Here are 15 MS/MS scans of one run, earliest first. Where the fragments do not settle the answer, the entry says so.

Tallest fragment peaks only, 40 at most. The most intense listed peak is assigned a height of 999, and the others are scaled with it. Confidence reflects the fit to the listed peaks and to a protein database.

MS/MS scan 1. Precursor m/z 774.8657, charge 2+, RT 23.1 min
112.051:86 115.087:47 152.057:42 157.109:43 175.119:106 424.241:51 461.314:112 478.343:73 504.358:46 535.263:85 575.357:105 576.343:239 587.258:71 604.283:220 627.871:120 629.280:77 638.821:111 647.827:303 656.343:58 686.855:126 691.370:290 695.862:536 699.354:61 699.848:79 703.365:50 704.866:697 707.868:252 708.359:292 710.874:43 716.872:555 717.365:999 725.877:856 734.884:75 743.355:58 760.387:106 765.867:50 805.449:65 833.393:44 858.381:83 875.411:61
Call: (tmtpro)-RDDRS(ph)WSSR [0.75]; else (tmtpro)-RDDRSWSS(ph)R [0.15]; else (tmtpro)-RDDRSWS(ph)SR [0.05]
Positional isomers that this scan does not fully resolve.
Peaks accounted for (first sequence): 725.877: p-H3PO4++, 691.370: b3, 576.343: b2, 604.283: y5-H3PO4, 461.314: b1, 638.821: b8-H3PO4++, 175.119: y1, 760.387: y6-H3PO4, 535.263: y4, 875.411: y7-H3PO4, 424.241: b4++, 765.867: p-H2O++, 157.109: y1-H2O

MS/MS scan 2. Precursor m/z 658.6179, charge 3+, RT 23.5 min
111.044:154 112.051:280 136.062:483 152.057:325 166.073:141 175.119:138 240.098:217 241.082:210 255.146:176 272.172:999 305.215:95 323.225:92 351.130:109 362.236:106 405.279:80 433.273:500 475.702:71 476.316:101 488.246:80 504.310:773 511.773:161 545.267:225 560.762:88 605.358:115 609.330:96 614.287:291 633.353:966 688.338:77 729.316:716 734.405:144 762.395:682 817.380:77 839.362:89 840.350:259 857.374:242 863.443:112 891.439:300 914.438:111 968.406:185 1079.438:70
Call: (tmtpro)-GAAEEEQQDS(ph)GSEPR [0.99]
Peaks accounted for: 272.172: y2, 633.353: b4, 504.310: b3, 729.316: y7-H3PO4, 762.395: b5, 433.273: b2, 891.439: b6, 614.287: y6-H3PO4, 857.374: y8-H3PO4, 545.267: y5, 255.146: y2-NH3, 734.405: a5, 175.119: y1, 605.358: a4, 863.443: a6, 362.236: b1, 476.316: a3, 305.215: cleaved tag, 488.246: y4, 405.279: a2

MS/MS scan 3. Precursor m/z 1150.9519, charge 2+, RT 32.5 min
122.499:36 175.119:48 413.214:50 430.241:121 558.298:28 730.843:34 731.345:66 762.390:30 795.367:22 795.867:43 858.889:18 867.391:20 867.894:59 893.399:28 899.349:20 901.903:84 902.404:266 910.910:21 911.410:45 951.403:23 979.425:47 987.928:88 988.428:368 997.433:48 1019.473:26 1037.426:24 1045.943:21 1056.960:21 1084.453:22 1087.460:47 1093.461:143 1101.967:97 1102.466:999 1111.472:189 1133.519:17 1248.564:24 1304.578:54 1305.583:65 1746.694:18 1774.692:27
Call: (ac)-ADGDS(ph)GSERGGGGGPC(cam)GFQPASR [0.90]; else (ac)-ADGDSGS(ph)ERGGGGGPC(cam)GFQPASR [0.10]
Positional isomers that this scan does not fully resolve.
Peaks accounted for (first sequence): 430.241: y4, 1101.967: p-H3PO4++, 987.928: y21-H3PO4++, 901.903: y19-H3PO4++, 1305.583: y14 isotope, 1304.578: y14, 413.214: y4-NH3, 175.119: y1, 730.843: y15++, 762.390: y7, 558.298: y5, 1019.473: y9, 795.367: y16++, 899.349: b9-H3PO4, 867.391: y18++, 1133.519: y11

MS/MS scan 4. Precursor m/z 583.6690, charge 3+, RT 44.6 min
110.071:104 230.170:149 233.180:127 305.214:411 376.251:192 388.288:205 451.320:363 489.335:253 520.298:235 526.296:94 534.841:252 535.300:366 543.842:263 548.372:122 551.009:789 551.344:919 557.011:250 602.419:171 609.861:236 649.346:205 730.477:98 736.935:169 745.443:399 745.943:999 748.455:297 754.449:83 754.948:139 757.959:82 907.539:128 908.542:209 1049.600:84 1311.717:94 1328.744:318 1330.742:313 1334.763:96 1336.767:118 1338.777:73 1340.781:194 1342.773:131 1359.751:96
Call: (tmtpro)-ALLQS(ph)SASRK(tmtpro) [0.35]; else (tmtpro)-ALLQSS(ph)ASRK(tmtpro) [0.30]; else (tmtpro)-ALLQSSAS(ph)RK(tmtpro) [0.30]
Positional isomers that this scan does not fully resolve.
Peaks accounted for (first sequence): 551.344: p-H3PO4+++ isotope, 551.009: p-H3PO4+++, 305.214: cleaved tag, 451.320: y1, 489.335: b2, 376.251: b1, 602.419: b3, 730.477: b4, 1049.600: y7-H3PO4

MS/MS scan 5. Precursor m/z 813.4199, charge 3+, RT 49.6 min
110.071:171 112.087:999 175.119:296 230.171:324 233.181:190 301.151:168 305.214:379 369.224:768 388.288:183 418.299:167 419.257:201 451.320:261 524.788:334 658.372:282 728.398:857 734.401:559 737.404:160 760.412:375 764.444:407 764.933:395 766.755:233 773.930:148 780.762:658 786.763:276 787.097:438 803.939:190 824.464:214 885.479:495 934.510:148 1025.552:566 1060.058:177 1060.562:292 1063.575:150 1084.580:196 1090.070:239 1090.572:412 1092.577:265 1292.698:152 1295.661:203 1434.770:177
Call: (tmtpro)-ISC(cam)MSK(tmtpro)PPAPNPT(ph)PPR [0.90]
Peaks accounted for: 112.087: Imm-R-NH3, 369.224: y3, 780.762: p-H3PO4+++, 1025.552: y10-H3PO4, 305.214: cleaved tag, 760.412: y7-H3PO4, 175.119: y1, 658.372: b6++, 418.299: b1

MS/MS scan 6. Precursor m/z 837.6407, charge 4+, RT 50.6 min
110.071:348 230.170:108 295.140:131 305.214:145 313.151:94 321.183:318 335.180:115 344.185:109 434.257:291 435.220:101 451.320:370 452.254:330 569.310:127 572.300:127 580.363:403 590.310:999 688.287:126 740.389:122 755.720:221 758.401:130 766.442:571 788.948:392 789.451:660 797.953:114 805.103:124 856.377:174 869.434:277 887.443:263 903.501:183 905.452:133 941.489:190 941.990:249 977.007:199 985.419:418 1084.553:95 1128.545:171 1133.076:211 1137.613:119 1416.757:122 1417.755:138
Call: (tmtpro)-ESS(ph)PAEPSQAGAYDRLS(ph)PHHWEK(tmtpro) [0.70]; else (tmtpro)-ES(ph)SPAEPSQAGAYDRLS(ph)PHHWEK(tmtpro) [0.25]
Positional isomers that this scan does not fully resolve.
Peaks accounted for (first sequence): 590.310: b3-H3PO4, 766.442: y3, 985.419: b6, 580.363: y2, 451.320: y1, 110.071: Imm-H, 452.254: y4++, 434.257: b1, 887.443: b6-H3PO4, 941.990: y13-H3PO4++ isotope, 1133.076: y17-H3PO4++, 977.007: y14-H3PO4++, 941.489: y13-H3PO4++, 903.501: y4, 856.377: b5, 305.214: cleaved tag, 295.140: internal PSQ-H2O, 758.401: b5-H3PO4, 569.310: y6++, 688.287: b3, 1137.613: y6, 1084.553: y16-H3PO4++, 313.151: internal PSQ

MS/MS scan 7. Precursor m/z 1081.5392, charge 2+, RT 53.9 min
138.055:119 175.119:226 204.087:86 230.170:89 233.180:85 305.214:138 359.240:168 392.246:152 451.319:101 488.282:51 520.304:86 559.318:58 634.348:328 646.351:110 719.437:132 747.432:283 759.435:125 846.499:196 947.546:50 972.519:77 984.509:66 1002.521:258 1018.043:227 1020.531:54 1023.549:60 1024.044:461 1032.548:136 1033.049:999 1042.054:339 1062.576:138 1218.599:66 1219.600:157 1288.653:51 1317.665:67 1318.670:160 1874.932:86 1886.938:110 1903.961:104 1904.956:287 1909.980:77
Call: (tmtpro)-SQNIVTDSSS(ph)LSAEAIR [0.40]; else (tmtpro)-SQNIVTDS(ph)SSLSAEAIR [0.30]; else (tmtpro)-SQNIVTDSS(ph)SLSAEAIR [0.25]
Positional isomers that this scan does not fully resolve.
Peaks accounted for (first sequence): 634.348: b3, 747.432: b4, 1002.521: y10-H3PO4, 175.119: y1, 846.499: b5, 359.240: y3, 392.246: b1, 1062.576: b7, 305.214: cleaved tag, 1032.548: p-H3PO4++, 719.437: a4, 759.435: y7, 646.351: y6, 520.304: b2, 1317.665: y13-H3PO4, 1218.599: y12-H3PO4, 559.318: y5, 488.282: y4, 947.546: b6

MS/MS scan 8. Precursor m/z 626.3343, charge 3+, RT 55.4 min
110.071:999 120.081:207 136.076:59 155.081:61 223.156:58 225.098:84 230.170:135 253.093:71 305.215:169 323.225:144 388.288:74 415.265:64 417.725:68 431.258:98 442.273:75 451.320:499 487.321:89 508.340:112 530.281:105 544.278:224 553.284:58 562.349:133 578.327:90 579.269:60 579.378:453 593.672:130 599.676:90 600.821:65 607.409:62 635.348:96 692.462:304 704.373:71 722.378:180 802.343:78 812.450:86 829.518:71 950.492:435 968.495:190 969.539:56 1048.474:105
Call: (tmtpro)-GS(ph)FGSIDHLQK(tmtpro) [0.99]
Peaks accounted for: 110.071: Imm-H, 451.320: y1, 579.378: y2, 950.492: b7-H3PO4, 692.462: y3, 544.278: b8-H3PO4++, 120.081: Imm-F, 722.378: b5-H3PO4, 305.215: cleaved tag, 562.349: y2-NH3, 593.672: p-H3PO4+++, 1048.474: b7, 431.258: b2-H3PO4, 635.348: b4-H3PO4, 578.327: b3-H3PO4, 225.098: internal DH-CO, 802.343: b5-H2O, 253.093: internal DH, 829.518: y4, 600.821: b9-H3PO4++, 415.265: y4++

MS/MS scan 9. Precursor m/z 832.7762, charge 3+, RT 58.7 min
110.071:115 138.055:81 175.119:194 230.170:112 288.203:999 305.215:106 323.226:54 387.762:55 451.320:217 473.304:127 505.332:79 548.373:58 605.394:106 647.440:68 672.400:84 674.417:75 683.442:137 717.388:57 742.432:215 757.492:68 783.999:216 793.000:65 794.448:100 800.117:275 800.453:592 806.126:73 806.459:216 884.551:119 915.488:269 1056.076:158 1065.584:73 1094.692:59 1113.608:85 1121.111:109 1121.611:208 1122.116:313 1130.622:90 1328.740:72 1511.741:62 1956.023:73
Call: (tmtpro)-TVIRLPSGSGAAS(ph)PTGSAVDIR [0.90]
Peaks accounted for: 288.203: y2, 800.453: p-H3PO4+++ isotope, 800.117: p-H3PO4+++, 915.488: y9, 742.432: b13-H3PO4++, 175.119: y1, 1056.076: b20-H3PO4++, 305.215: cleaved tag, 672.400: b11++, 505.332: b2, 757.492: b4-NH3, 1511.741: y17-H3PO4, 717.388: y7, 387.762: b4++

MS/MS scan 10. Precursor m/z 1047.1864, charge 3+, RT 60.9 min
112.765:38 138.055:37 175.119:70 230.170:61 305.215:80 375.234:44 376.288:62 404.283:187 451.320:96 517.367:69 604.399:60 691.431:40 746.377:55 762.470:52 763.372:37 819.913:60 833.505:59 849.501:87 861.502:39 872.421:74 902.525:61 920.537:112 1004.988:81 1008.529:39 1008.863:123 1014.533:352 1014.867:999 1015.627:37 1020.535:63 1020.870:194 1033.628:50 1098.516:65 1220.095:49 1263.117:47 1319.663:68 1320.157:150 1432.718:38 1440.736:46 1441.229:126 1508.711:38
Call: (tmtpro)-VLSSAASLPGSELPSSRPEGS(ph)QGGELSR [0.85]
Peaks accounted for: 1014.867: p-H3PO4+++ isotope, 1014.533: p-H3PO4+++, 404.283: b1, 1320.157: y27-H3PO4++ isotope, 920.537: b7, 1004.988: y20-H3PO4++, 305.215: cleaved tag, 872.421: y9-H3PO4, 175.119: y1, 517.367: b2, 1319.663: y27-H3PO4++, 1098.516: y11-H3PO4, 376.288: a1, 902.525: b7-H2O, 604.399: b3, 819.913: y16-H3PO4++, 833.505: b6, 746.377: y7, 762.470: b5, 1033.628: b8, 1263.117: y26-H3PO4++, 375.234: y3, 691.431: b4, 763.372: y15-H3PO4++

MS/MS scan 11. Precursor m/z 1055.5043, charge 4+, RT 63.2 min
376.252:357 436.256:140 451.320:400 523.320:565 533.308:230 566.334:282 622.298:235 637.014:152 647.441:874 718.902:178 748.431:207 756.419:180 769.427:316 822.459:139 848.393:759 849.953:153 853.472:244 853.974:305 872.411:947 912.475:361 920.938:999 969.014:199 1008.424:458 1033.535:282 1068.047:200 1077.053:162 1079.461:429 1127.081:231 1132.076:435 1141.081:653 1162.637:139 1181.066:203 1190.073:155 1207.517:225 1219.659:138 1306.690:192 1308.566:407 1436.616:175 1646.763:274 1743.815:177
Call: (tmtpro)-AFPQLGGRPGPEGEGS(ph)LESQPPPLQTQAC(cam)PESSC(cam)LR [0.99]
Peaks accounted for: 920.938: y16++, 872.411: y15++, 848.393: y7, 1141.081: b20-H3PO4++, 523.320: b2, 1008.424: y8, 1079.461: y9, 1308.566: y11, 912.475: b16-H3PO4++, 376.252: b1, 566.334: b8++, 1033.535: b18-H3PO4++, 1646.763: y14, 622.298: y5, 533.308: internal PPPLQ, 1207.517: y10, 748.431: b4, 1181.066: b20-H2O++, 969.014: b17-H3PO4++, 756.419: b12++, 1743.815: y15, 1436.616: y12, 1077.053: b19-H3PO4++, 1190.073: b20++, 436.256: internal PPLQ

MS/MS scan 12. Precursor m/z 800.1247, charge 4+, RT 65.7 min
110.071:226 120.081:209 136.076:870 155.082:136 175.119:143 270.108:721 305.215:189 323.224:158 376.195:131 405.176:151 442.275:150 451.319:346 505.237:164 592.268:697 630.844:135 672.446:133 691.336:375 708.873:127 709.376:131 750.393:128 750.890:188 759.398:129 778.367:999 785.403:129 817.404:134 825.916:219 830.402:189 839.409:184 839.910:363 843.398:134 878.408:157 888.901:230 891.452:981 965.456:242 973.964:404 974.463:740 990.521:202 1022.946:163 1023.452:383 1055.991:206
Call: (tmtpro)-HGMFLVRDSS(ph)TC(cam)PGDYVLSVSENSR [0.55]; else (tmtpro)-HGMFLVRDS(ph)STC(cam)PGDYVLSVSENSR [0.40]; else (tmtpro)-HGMFLVRDSST(ph)C(cam)PGDYVLSVSENSR [0.05]
Positional isomers that this scan does not fully resolve.
Peaks accounted for (first sequence): 778.367: y7, 891.452: y8, 136.076: Imm-Y, 974.463: b15-H3PO4++ isotope, 270.108: internal PGD, 592.268: y5, 973.964: b15-H3PO4++, 1023.452: b15++ isotope, 691.336: y6, 839.910: b12-H3PO4++ isotope, 110.071: Imm-H, 120.081: Imm-F, 990.521: y9, 305.215: cleaved tag, 839.409: b12-H3PO4++, 505.237: y4, 1022.946: b15++, 442.275: b1, 175.119: y1, 155.082: internal PG, 630.844: b8++, 709.376: b10-H3PO4++ isotope, 376.195: y3, 759.398: b4-H2O, 708.873: b10-H3PO4++

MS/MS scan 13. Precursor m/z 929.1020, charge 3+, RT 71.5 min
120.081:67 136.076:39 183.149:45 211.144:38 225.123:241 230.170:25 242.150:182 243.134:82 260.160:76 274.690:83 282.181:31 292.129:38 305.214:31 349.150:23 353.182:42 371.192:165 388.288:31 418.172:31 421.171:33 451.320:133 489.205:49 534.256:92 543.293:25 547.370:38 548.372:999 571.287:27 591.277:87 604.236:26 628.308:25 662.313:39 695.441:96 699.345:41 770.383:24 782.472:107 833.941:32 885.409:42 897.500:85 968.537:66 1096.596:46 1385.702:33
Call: (ac)-SLQYGAEETPLAGS(ph)YGAADSFPK(tmtpro) [0.85]; else (ac)-SLQYGAEET(ph)PLAGSYGAADSFPK(tmtpro) [0.15]
Positional isomers that this scan does not fully resolve.
Peaks accounted for (first sequence): 548.372: y2, 225.123: b2-H2O, 242.150: internal LQ, 371.192: b3, 451.320: y1, 782.472: y4, 695.441: y3, 534.256: b4, 591.277: b5, 897.500: y5, 274.690: y2++, 243.134: b2, 120.081: Imm-F, 968.537: y6, 1096.596: y8, 183.149: internal PL-CO, 353.182: b3-H2O, 662.313: b6, 136.076: Imm-Y, 292.129: internal QY, 211.144: internal PL, 421.171: internal YGAE, 1385.702: y11-H3PO4, 833.941: y14-H3PO4++, 282.181: internal PLA, 305.214: cleaved tag, 349.150: internal QYG

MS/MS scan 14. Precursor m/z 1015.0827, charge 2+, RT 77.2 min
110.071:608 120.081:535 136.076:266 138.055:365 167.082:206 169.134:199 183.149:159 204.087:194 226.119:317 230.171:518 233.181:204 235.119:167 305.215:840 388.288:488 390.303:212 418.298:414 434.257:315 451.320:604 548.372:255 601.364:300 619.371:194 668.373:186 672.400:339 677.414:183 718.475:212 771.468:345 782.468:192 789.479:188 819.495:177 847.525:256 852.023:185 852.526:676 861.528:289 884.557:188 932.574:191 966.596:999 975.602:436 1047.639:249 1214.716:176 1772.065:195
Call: (tmtpro)-LGGS(ph)AVISLEGK(tmtpro)PL [0.90]; else (tmtpro)-LGGSAVIS(ph)LEGK(tmtpro)PL [0.05]
Positional isomers that this scan does not fully resolve.
Peaks accounted for (first sequence): 305.215: cleaved tag, 418.298: b1, 771.468: b6-H3PO4, 672.400: b5-H3PO4, 601.364: b4-H3PO4, 847.525: y5, 1047.639: y7, 390.303: a1, 718.475: y4, 619.371: internal EGK(tmtpro), 884.557: b7-H3PO4, 852.023: b12-H3PO4++

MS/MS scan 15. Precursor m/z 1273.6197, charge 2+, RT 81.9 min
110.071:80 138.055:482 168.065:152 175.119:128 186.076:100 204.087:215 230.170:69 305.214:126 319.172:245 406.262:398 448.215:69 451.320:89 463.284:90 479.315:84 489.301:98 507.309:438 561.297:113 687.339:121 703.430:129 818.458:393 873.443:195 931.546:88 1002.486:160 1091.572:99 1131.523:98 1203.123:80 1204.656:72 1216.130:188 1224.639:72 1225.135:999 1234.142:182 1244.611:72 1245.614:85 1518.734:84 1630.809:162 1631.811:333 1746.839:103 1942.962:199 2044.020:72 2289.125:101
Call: (tmtpro)-TTPVDLC(cam)LLEESVGS(ph)LEGSR [0.95]
Peaks accounted for: 507.309: b2, 406.262: b1, 818.458: b5, 319.172: y3, 873.443: y9-H3PO4, 1630.809: y15-H3PO4, 1002.486: y10-H3PO4, 703.430: b4, 175.119: y1, 305.214: cleaved tag, 687.339: y7-H3PO4, 561.297: y5, 1091.572: b7, 1131.523: y11-H3PO4, 489.301: b2-H2O, 931.546: b6, 1245.614: y12-H3PO4 isotope, 479.315: a2, 1224.639: p-H3PO4++, 1244.611: y12-H3PO4, 1204.656: b8, 448.215: y4

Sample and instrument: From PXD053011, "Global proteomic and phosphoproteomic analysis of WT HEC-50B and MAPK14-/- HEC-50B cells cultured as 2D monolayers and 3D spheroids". The sample was taken from Homo sapiens. The peptides result from digestion with trypsin. MS instrument: Orbitrap Exploris 480 | fragmentation: HCD.